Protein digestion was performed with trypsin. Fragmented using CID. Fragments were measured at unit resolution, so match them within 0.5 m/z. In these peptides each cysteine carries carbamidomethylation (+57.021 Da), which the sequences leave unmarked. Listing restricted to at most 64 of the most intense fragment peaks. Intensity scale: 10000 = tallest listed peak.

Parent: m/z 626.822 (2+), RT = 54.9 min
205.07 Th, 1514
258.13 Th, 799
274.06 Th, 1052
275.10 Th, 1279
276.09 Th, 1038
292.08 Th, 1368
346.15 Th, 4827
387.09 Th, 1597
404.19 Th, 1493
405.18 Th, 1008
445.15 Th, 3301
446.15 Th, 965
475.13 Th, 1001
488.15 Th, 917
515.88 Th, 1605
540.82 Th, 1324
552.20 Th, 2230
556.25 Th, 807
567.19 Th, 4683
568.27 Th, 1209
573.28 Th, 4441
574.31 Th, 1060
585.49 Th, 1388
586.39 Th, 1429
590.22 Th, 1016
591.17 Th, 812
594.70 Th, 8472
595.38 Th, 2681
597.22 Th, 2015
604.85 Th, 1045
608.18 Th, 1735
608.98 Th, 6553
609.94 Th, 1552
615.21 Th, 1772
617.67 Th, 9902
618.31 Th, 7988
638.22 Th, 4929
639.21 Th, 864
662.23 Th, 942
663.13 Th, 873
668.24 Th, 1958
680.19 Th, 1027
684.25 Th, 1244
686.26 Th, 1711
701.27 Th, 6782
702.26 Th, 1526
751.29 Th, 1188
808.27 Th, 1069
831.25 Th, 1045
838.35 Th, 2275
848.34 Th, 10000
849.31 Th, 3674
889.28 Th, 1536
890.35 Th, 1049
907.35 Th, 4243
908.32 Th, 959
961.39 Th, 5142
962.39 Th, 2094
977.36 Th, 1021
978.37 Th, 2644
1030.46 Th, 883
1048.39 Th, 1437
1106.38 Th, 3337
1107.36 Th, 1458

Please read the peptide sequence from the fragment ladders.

Neutral precursor mass: 1251.629 Da, from m/z 626.822 at charge 2+.

y ladder, starting at 19.018 for water plus a proton, read from the C-terminus:
y2 275.10: +256.08 = perhaps K/Q + K/Q
y3 346.15: +71.05 = A
y4 445.15: +99.00 = V
y5 573.28: +128.13 = K/Q
y6 701.27: +127.99 = K/Q
y7 848.34: +147.07 = F
y8 961.39: +113.05 = L/I
y9 1048.39: +87.00 = S
Delta (MH+ - last y): 204.25 = a gap that may be F + G, or G + M(+15.99) (this step gives no order)

From a start of one proton (1.007), the b ions read from the N-terminal end:
b2 205.07: +204.06 = a gap that may be F + G, or G + M(+15.99) (this step gives no order)
b3 292.08: +87.01 = S
b5 552.20: +260.12 = a gap that may be E + M, or F + L/I, or L/I + M(+15.99), or P + Y (this step gives no order)
b6 680.19: +127.99 = K/Q
b7 808.27: +128.08 = K/Q
b8 907.35: +99.08 = V
b9 978.37: +71.02 = A
b10 1106.38: +128.01 = K/Q
Taking water and the last b ion from MH+ leaves 128.25 = K/Q

The steps fix <gap 204.06>SLF(K/Q)(K/Q)VA(K/Q)(K/Q), where a mass stands for residues that they leave open. Mass does not tell L from I, so L stands for either.

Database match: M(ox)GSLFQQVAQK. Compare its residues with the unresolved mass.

204.06: M(ox)G, 204.057 by calculation
The whole peptide comes to 1251.628 Da, against 1251.629 measured.

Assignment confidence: very high, 99%
Peak assignments:
275.10 → y2
346.15 → y3
445.15 → y4
573.28 → y5
701.27 → y6
848.34 → y7
961.39 → y8
1048.39 → y9
205.07 → b2
292.08 → b3
552.20 → b5
680.19 → b6
808.27 → b7
907.35 → b8
978.37 → b9
1106.38 → b10
258.13 → y2-NH3
556.25 → y5-NH3
684.25 → y6-NH3
1030.46 → y9-H2O
274.06 → b3-H2O
387.09 → b4-H2O
662.23 → b6-H2O
889.28 → b8-H2O
617.67 → parent-H2O++
446.15 → y4 M+1
574.31 → y5 M+1
702.26 → y6 M+1
849.31 → y7 M+1
908.32 → b8 M+1
962.39 → y8 M+1
1107.36 → b10 M+1